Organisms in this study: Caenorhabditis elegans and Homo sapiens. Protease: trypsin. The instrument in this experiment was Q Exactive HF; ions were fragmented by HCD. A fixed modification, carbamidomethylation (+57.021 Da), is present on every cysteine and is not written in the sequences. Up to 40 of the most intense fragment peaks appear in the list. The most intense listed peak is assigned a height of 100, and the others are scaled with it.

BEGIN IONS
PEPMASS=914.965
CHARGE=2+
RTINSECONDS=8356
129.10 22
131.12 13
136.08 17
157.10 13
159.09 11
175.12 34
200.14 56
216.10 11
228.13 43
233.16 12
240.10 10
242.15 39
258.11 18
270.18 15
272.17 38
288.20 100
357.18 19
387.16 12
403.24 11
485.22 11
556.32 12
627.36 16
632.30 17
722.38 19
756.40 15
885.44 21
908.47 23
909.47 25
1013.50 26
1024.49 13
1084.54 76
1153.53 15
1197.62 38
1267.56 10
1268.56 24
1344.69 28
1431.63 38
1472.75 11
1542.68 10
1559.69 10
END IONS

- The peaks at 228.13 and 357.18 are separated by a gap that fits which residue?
  A difference of 129.05 is observed; it matches glutamate (E), residue mass 129.04.

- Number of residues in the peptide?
  Its length is 16 residues.

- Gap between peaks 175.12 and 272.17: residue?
  Subtraction gives 97.05, which matches the residue mass of proline (P) (97.05).

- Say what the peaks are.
  175.12 y1 +R, 272.17 y2 +P, 556.32 y5 +ANV, 627.36 y6 +A, 756.40 y7 +E, 885.44 y8 +E, 1013.50 y9 +Q, 1084.54 y10 +A, 1197.62 y11 +I, 1344.69 y12 +F, 1472.75 y13 +Q, 228.13 b2 +NI, 357.18 b3 +E, 632.30 b5 +QF, 200.14 a2, 240.10 int. EQ-H2O, 258.11 int. EQ

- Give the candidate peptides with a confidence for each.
  NIEQFIAQEEAANVPR
How sure: 99%

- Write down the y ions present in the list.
  y1, y2, y5, y6, y7, y8, y9, y10, y11, y12 and y13.